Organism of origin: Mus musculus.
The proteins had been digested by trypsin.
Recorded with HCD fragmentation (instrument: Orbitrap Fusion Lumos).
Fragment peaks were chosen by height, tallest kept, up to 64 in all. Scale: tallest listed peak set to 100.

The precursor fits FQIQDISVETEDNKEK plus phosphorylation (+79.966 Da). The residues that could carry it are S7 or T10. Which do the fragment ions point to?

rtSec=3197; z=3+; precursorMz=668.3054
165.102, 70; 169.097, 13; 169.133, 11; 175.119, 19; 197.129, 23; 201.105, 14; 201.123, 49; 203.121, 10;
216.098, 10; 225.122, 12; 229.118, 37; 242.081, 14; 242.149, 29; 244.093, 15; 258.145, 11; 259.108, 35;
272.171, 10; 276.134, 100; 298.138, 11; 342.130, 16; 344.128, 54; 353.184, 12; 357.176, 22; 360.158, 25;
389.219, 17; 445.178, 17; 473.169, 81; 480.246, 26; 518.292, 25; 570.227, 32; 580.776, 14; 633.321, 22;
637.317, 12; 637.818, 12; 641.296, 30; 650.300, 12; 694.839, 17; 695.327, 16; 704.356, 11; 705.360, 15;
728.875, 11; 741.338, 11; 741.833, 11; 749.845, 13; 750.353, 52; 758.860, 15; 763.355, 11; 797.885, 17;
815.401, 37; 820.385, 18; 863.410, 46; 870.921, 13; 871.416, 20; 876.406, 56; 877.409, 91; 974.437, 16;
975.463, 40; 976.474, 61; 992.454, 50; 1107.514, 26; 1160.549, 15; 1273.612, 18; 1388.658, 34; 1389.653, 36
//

When tested against y7+ at 863.410 and y8+ at 992.454, the placement at S7 holds and the placement at T10 does not. It sits on S7: FQIQDIS(+79.97)VETEDNKEK.

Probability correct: 99%
Peak assignments: 276.134 = b2+ | 992.454 = y8+ | 863.410 = y7+ | 1389.653 = y12-H3PO4+ iso1 | 259.108 = b2-NH3+ | 1388.658 = y12-H3PO4+ | 518.292 = y4+ | 357.176 = internal IQD | 633.321 = y5+ | 389.219 = b3+ | 974.437 = y8-H2O+ | 1160.549 = y10-H3PO4+ | 758.860 = y13-H3PO4++ | 580.776 = y10-H3PO4++ | 637.818 = y11-H3PO4++ iso1 | 637.317 = y11-H3PO4++ | 258.145 = y2-H2O+